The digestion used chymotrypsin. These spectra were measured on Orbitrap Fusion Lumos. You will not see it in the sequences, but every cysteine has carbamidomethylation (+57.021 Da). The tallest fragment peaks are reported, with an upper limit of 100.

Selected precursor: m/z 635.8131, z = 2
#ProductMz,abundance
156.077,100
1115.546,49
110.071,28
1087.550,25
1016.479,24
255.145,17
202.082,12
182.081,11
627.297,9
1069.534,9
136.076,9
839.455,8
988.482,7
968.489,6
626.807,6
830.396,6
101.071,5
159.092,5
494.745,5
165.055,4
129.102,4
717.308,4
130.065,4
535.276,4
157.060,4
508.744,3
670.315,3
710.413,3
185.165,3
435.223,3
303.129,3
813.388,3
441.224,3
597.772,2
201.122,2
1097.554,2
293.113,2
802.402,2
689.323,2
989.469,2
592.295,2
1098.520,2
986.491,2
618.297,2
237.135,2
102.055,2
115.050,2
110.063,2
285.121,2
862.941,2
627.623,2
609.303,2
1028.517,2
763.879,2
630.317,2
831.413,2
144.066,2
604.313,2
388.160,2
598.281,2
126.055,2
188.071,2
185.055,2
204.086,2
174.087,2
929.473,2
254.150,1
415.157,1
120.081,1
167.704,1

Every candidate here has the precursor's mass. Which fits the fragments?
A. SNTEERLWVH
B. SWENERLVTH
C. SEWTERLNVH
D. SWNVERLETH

Answer: A

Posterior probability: 99%
What each peak is: {"y1": 156.077, "y2": 255.145, "y3": 441.224, "y5": 710.413, "y6": 839.455, "y7": 968.489, "y8": 1069.534, "y8(2+)": 535.276, "y9(2+)": 592.295, "b2": 202.082, "b3": 303.129, "b6": 717.308, "b7": 830.396, "b8": 1016.479, "b8(2+)": 508.744, "b9": 1115.546, "y2-H2O": 237.135, "b2-NH3": 185.055, "b3-H2O": 285.121, "b9-H2O": 1097.554, "b9-NH3": 1098.520, "a2": 174.087, "a6": 689.323, "a7": 802.402, "a8": 988.482, "a9": 1087.550, "parent-H2O(2+)": 626.807, "parent-NH3(2+)": 627.297, "immonium E": 102.055, "immonium H": 110.071, "immonium W": 159.092}